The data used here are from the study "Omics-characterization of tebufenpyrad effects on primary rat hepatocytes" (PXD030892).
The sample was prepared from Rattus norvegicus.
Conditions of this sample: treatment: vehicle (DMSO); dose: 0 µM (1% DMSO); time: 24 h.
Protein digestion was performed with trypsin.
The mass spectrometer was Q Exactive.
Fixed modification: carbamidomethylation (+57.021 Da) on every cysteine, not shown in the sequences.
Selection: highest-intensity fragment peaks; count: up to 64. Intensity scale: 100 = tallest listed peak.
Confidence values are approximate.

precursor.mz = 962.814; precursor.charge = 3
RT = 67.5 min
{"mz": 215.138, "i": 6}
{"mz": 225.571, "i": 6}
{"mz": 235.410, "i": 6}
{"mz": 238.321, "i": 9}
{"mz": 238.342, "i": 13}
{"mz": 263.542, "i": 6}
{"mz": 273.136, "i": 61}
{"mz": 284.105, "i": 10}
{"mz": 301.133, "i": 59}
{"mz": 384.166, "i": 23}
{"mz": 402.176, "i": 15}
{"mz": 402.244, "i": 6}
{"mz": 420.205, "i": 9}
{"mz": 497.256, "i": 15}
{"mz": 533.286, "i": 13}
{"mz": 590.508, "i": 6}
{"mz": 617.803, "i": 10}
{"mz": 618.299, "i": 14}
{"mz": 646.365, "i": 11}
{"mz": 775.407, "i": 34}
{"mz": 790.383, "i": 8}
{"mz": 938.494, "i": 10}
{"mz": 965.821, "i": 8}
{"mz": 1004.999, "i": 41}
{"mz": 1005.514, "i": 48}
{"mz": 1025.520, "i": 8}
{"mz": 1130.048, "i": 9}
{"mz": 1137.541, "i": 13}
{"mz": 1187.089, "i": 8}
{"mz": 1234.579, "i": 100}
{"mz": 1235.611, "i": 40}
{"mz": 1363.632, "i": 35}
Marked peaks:
* 215.138 = int(TL)
* 273.136 = a(2)
* 284.105 = b(2)-NH3
* 301.133 = b(2)
* 384.166 = b(3)-H2O
* 402.176 = b(3)
* 497.256 = b(4)-H2O
* 533.286 = int(PGAGHL)
* 617.803 = y(11)(2+)
* 790.383 = y(7)
* 1004.999 = y(19)(2+)
* 1005.514 = b(18)(2+)
* 1130.048 = y(21)(2+)
* 1137.541 = y(10)
* 1234.579 = y(11)
* 1363.632 = y(12)
Hits:
- NWTLLSYPGAGHLIEPPYSPLCSASR [0.90]
Modifications: only the fixed ones
Elemental formula: C131H196N34O38S
Theoretical neutral mass: 2885.4170 Da
Source protein: Bile acid-CoA:amino acid N-acyltransferase (Baat, Q63276)
Residues: 351-376
Residues whose order the peaks leave open: N1-W2, S6-Y7, P8-I14, P17-Y18, P20-R26